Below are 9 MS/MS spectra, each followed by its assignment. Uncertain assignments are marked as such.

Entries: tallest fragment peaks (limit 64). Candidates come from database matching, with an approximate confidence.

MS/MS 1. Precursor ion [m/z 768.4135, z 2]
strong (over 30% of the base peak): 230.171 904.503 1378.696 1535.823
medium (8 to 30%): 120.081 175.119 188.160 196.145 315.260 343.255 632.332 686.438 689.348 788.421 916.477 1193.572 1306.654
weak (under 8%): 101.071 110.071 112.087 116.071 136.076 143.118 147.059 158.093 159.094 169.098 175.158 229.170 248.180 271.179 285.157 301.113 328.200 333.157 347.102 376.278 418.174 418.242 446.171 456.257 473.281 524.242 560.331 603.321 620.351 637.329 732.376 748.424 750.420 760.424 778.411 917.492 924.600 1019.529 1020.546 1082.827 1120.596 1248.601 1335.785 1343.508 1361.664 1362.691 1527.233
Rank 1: [+229.1629]-IC[+71.0371]DGVQFGAGIR, probability 99%
What each peak is: 175.119 [y1 +R], 473.281 [y5], 620.351 [y6 +F], 904.503 [y9 +GVQ], 1019.529 [y10 +D], 1193.572 [y11 +C[+71.0371]], 343.255 [b1 +[+229.1629]-I], 632.332 [b3 +C[+71.0371]D], 689.348 [b4 +G], 788.421 [b5 +V], 916.477 [b6 +Q], 158.093 [y1-NH3], 271.179 [y2-NH3], 328.200 [y3-NH3], 456.257 [y5-NH3], 603.321 [y6-NH3], 315.260 [a1], 760.424 [a5], 1535.823 [prec], 285.157 [internal GVQ], 333.157 [internal QFG], 347.102 [internal C[+71.0371]DG], 446.171 [internal C[+71.0371]DGV], 101.071 [imm. Q], 112.087 [imm. R-NH3], 120.081 [imm. F], 230.171 [whole tag]

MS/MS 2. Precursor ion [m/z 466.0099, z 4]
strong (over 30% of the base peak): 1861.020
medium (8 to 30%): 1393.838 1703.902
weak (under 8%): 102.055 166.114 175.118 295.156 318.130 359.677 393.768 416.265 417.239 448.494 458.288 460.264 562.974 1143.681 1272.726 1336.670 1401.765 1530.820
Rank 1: [+229.1629]-AQK[+229.1629]EVEEEERR, probability 99%
What each peak is: 175.118 [y1 +R], 166.114 [y2^2 +R], 460.264 [y3 +E], 295.156 [y4^2 +E], 359.677 [y5^2 +E], 393.768 [b3^2 +[+229.1629]-AQK[+229.1629]], 458.288 [b4^2 +E], 1143.681 [b6 +VE], 1272.726 [b7 +E], 1401.765 [b8 +E], 1530.820 [b9 +E], 562.974 [b10^3 +R], 1861.020 [prec], 102.055 [imm. E]

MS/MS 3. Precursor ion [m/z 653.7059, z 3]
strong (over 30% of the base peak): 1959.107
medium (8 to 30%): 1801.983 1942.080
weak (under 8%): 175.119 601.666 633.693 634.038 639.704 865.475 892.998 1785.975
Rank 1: [+229.1629]-IRNEK[+229.1629]GEIEQER, probability 60%
What each peak is: 175.119 [y1 +R], 892.998 [b11^2], 1959.107 [prec]

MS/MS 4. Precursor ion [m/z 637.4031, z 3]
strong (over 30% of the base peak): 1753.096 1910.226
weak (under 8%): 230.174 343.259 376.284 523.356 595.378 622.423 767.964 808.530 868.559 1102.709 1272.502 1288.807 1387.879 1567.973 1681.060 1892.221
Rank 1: [+229.1629]-LSSLK[+229.1629]DSVVFK[+229.1629], probability 90%
What each peak is: 376.284 [y1 +K[+229.1629]], 523.356 [y2 +F], 622.423 [y3 +V], 808.530 [y5 +SV], 1567.973 [y10], 343.259 [b1 +[+229.1629]-L], 1102.709 [b6], 595.378 [b7^2 +S], 1288.807 [b8 +V], 1387.879 [b9 +V], 1910.226 [prec], 230.174 [whole tag]

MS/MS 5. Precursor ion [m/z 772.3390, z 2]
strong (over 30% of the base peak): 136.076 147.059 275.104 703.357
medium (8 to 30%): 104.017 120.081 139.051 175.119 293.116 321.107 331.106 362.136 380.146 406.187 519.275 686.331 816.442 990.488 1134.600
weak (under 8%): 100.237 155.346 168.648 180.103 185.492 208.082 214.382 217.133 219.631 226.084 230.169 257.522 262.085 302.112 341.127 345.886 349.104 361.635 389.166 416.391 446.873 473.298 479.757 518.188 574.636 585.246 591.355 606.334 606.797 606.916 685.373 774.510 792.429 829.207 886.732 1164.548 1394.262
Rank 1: [+42.0106]-SYSC[+71.0371]C[+71.0371]LPSLGC[+71.0371]R, probability 99%
What each peak is: 175.119 [y1 +R], 406.187 [y3 +GC[+71.0371]], 519.275 [y4 +L], 703.357 [y6 +PS], 816.442 [y7 +L], 990.488 [y8 +C[+71.0371]], 293.116 [b2 +[+42.0106]-SY], 380.146 [b3 +S], 686.331 [y6-NH3], 275.104 [b2-H2O], 362.136 [b3-H2O], 262.085 [internal SC[+71.0371]], 136.076 [imm. Y]

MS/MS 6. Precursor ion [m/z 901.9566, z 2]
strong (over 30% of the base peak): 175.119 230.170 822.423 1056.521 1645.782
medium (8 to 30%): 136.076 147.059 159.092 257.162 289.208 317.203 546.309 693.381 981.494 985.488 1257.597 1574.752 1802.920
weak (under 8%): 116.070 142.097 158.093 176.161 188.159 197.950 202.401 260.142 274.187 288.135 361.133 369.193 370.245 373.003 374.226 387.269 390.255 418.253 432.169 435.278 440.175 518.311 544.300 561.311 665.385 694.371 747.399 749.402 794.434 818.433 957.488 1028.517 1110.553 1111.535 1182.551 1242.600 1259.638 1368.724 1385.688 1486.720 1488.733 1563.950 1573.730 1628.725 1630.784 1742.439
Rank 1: [+229.1629]-STQFEYAWC[+71.0371]LVR, probability 99%
What each peak is: 175.119 [y1 +R], 274.187 [y2 +V], 387.269 [y3 +L], 561.311 [y4 +C[+71.0371]], 747.399 [y5 +W], 818.433 [y6 +A], 981.494 [y7 +Y], 1110.553 [y8 +E], 1257.597 [y9 +F], 1385.688 [y10 +Q], 1486.720 [y11 +T], 317.203 [b1 +[+229.1629]-S], 418.253 [b2 +T], 546.309 [b3 +Q], 693.381 [b4 +F], 822.423 [b5 +E], 985.488 [b6 +Y], 1056.521 [b7 +A], 1242.600 [b8 +W], 158.093 [y1-NH3], 257.162 [y2-NH3], 370.245 [y3-NH3], 544.300 [y4-NH3], 289.208 [a1], 390.255 [a2], 518.311 [a3], 665.385 [a4], 957.488 [a6], 1802.920 [prec], 361.133 [internal WC[+71.0371]], 432.169 [internal AWC[+71.0371]], 136.076 [imm. Y], 159.092 [imm. W], 230.170 [whole tag]

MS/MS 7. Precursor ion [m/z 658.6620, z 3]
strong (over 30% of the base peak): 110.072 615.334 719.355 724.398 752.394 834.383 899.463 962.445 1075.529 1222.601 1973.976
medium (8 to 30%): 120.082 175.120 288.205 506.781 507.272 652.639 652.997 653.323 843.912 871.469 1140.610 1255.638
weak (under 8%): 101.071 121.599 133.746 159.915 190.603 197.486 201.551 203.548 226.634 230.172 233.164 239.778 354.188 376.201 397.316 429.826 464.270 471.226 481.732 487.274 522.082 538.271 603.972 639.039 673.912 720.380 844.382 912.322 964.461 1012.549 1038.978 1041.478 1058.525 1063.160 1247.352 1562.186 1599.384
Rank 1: [+229.1629]-EQQHFLQDC[+71.0371]QELR, probability 99%
What each peak is: 175.120 [y1 +R], 288.205 [y2 +L], 719.355 [y5 +C[+71.0371]QE], 834.383 [y6 +D], 962.445 [y7 +Q], 1075.529 [y8 +L], 538.271 [y8^2], 1222.601 [y9 +F], 487.274 [b2 +[+229.1629]-EQ], 615.334 [b3 +Q], 752.394 [b4 +H], 899.463 [b5 +F], 1012.549 [b6 +L], 506.781 [b6^2], 1140.610 [b7 +Q], 1255.638 [b8 +D], 724.398 [a4], 871.469 [a5], 652.997 [prec-NH3^3], 1973.976 [prec], 101.071 [imm. Q], 110.072 [imm. H], 120.082 [imm. F], 230.172 [whole tag]

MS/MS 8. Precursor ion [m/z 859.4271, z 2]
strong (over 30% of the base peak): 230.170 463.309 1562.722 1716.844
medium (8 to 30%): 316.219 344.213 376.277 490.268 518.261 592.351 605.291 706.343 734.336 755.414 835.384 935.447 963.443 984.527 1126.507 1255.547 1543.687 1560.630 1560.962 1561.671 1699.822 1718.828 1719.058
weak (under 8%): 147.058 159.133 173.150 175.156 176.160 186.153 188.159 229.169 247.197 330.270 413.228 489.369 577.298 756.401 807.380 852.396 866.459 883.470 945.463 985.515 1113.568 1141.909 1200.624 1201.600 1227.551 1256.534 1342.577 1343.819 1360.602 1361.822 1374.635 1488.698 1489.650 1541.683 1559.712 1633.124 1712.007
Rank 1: [+229.1629]-NC[+71.0371]SETQYESK[+229.1629], probability 99%
What each peak is: 376.277 [y1 +K[+229.1629]], 463.309 [y2 +S], 592.351 [y3 +E], 755.414 [y4 +Y], 883.470 [y5 +Q], 984.527 [y6 +T], 1113.568 [y7 +E], 1374.635 [y9 +C[+71.0371]S], 344.213 [b1 +[+229.1629]-N], 518.261 [b2 +C[+71.0371]], 605.291 [b3 +S], 734.336 [b4 +E], 835.384 [b5 +T], 963.443 [b6 +Q], 1126.507 [b7 +Y], 1255.547 [b8 +E], 1342.577 [b9 +S], 316.219 [a1], 490.268 [a2], 577.298 [a3], 706.343 [a4], 935.447 [a6], 1227.551 [a8], 230.170 [whole tag]

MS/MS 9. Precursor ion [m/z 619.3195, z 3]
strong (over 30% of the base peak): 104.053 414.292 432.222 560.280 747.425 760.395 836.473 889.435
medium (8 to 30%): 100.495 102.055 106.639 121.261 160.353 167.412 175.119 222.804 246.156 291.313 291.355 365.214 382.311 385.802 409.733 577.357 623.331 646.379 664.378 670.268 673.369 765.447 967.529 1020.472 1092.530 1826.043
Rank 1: [+229.1629]-ALYSTAMESIQGEAR, probability 99%
What each peak is: 175.119 [y1 +R], 246.156 [y2 +A], 432.222 [y4 +GE], 560.280 [y5 +Q], 673.369 [y6 +I], 760.395 [y7 +S], 889.435 [y8 +E], 1020.472 [y9 +M], 414.292 [b2 +[+229.1629]-AL], 577.357 [b3 +Y], 664.378 [b4 +S], 765.447 [b5 +T], 836.473 [b6 +A], 967.529 [b7 +M], 646.379 [b4-H2O], 747.425 [b5-H2O], 102.055 [imm. E], 104.053 [imm. M]

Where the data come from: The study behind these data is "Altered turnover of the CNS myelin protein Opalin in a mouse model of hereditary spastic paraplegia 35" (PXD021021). The sample was taken from Mus musculus. The study asks how loss of fatty acid 2-hydroxylase (FA2H), the cause of spastic paraplegia 35, changes the protein make-up of central nervous system myelin. Brain myelin from wild-type and FA2H knockout mice aged 6, 13 and 17 months was compared by TMT-labelled quantitative proteomics. The sample was digested using trypsin. Instrument = LTQ Orbitrap Velos. Multiply charged fragments may be listed at their singly charged m/z, since the data were charge-deconvoluted.